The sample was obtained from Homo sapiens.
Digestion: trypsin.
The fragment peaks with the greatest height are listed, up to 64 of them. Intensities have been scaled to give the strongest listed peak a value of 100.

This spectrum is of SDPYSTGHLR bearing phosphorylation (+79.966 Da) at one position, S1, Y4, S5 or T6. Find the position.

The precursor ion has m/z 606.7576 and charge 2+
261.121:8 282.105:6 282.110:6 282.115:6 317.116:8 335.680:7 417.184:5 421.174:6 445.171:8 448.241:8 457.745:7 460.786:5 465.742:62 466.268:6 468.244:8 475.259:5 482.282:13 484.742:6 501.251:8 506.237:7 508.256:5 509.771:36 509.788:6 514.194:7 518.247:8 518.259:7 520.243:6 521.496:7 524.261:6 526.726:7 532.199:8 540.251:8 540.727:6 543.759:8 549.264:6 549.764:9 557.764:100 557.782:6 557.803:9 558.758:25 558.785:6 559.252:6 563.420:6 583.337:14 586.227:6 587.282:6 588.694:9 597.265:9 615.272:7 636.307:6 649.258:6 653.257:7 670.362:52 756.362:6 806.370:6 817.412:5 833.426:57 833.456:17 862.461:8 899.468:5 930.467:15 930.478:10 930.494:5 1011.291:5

Agreement with y(8)^2 at 465.742, y(7) at 833.426 and y(8) at 930.478 is found for S1 but not for Y4. The site that agrees with y(8)^2 at 465.742, y(6) at 670.362 and y(7) at 833.426 is S1 and not S5. S1, not T6, is consistent with y(8)^2 at 465.742, y(6) at 670.362 and y(7) at 833.426. The modification is placed on S1, which gives S[Phospho]DPYSTGHLR.

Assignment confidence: 0.99
Annotation:
261.121	int PY
282.110	b(3)-98
445.171	b(4)-98
465.742	y(8)^2
482.282	y(4)
532.199	b(5)-98
557.764	parent-98^2
670.362	y(6)
833.426	y(7)
930.478	y(8)